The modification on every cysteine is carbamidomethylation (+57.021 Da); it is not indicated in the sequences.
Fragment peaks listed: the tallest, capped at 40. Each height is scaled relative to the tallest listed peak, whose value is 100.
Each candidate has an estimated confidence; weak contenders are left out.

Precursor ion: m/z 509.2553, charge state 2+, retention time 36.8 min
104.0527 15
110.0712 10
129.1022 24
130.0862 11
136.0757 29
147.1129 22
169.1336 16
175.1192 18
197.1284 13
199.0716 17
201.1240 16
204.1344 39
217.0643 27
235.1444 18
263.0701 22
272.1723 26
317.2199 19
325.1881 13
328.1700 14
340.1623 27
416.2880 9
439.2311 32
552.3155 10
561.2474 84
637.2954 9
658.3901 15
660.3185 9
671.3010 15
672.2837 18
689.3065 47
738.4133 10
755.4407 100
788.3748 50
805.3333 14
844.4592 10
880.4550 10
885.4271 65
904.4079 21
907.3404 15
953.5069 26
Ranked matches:
* M[Oxidation]DPNQVIGK - 99%
Molecular formula: C42H72N12O15S; Precursor error: -0.0 ppm; Share of listed intensity explained: 39%; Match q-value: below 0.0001; Neutral mass: 1016.496 Da; Residues whose order the peaks leave open: M1-D2, N4-Q5
Fragment matches:
104.0527 15 immonium M
110.0712 10 ?
129.1022 24 y1-H2O
130.0862 11 y1-NH3
136.0757 29 ?
147.1129 22 y1
169.1336 16 ?
175.1192 18 ?
197.1284 13 ?
199.0716 17 b2-CH4SO
201.1240 16 ?
204.1344 39 y2
217.0643 27 ?
235.1444 18 ?
263.0701 22 b2
272.1723 26 ?
317.2199 19 y3
325.1881 13 ?
328.1700 14 ?
340.1623 27 internal-PNQ
416.2880 9 y4
439.2311 32 internal-PNQV
552.3155 10 internal-PNQVI
561.2474 84 ?
637.2954 9 b6-CH4SO
658.3901 15 y6
660.3185 9 ?
671.3010 15 ?
672.2837 18 ?
689.3065 47 ?
738.4133 10 y7-NH3
755.4407 100 y7
788.3748 50 ?
805.3333 14 ?
844.4592 10 ?
880.4550 10 ?
885.4271 65 ?
904.4079 21 ?
907.3404 15 ?
953.5069 26 ?
Likely co-fragmented peptide: MPVQPCER, 2+, precursor 508.74. Ions: 175.1192 [y1], 328.1700 [b3], 561.2474 [y4], 689.3065 [y5], 788.3748 [y6], 885.4271 [y7]

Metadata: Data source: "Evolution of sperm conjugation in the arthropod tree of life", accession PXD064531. Sample conditions: organism: Cuerna striata; material: spermatostyles (pooled from several males); extract: SDS-PAGE gel slice, in-gel tryptic digest; fraction: gel slice 2. Protease: trypsin. Mass spectrometer used: Orbitrap Fusion Lumos.